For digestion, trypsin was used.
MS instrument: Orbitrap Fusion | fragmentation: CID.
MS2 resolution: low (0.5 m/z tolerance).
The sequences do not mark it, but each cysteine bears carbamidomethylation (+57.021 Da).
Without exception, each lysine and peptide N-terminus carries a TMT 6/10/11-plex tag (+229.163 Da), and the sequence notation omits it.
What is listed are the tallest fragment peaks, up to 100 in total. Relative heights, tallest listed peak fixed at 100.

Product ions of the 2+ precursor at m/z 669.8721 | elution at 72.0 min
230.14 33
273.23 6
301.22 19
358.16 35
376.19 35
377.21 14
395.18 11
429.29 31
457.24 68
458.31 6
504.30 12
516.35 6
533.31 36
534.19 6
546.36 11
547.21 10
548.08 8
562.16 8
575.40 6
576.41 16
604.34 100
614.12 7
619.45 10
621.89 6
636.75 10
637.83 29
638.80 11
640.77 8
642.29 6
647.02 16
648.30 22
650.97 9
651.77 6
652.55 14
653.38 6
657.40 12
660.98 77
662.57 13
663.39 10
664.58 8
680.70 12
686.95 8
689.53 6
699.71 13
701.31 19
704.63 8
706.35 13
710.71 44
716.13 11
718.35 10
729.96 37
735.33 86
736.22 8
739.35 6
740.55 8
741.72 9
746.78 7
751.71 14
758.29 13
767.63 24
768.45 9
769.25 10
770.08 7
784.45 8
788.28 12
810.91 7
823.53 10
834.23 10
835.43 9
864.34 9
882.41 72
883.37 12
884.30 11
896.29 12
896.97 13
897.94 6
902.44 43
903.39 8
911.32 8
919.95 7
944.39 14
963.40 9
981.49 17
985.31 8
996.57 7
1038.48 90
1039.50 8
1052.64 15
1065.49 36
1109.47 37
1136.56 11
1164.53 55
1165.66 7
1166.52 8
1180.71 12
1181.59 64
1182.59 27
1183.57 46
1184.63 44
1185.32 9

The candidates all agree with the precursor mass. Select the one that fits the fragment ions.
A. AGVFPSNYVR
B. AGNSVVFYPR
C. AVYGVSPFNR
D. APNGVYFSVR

A, that is, AGVFPSNYVR. Series b and y, matched ions: 14 for A, 5 for B, 5 for C and 5 for D.

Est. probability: 99%
Identified fragments: 273.23 = a1, 301.22 = b1, 358.16 = b2, 429.29 = a3, 457.24 = b3, 458.31 = b3 iso1, 533.31 = y4-H2O, 576.41 = a4, 604.34 = b4, 660.98 = precursor-H2O++, 701.31 = b5, 735.33 = y6, 736.22 = y6 iso1, 788.28 = b6, 864.34 = y7-H2O, 882.41 = y7, 883.37 = y7 iso1, 902.44 = b7, 903.39 = b7 iso1, 963.40 = y8-H2O, 981.49 = y8, 1038.48 = y9, 1039.50 = y9 iso1, 1065.49 = b8, 1136.56 = a9, 1164.53 = b9, 1165.66 = b9 iso1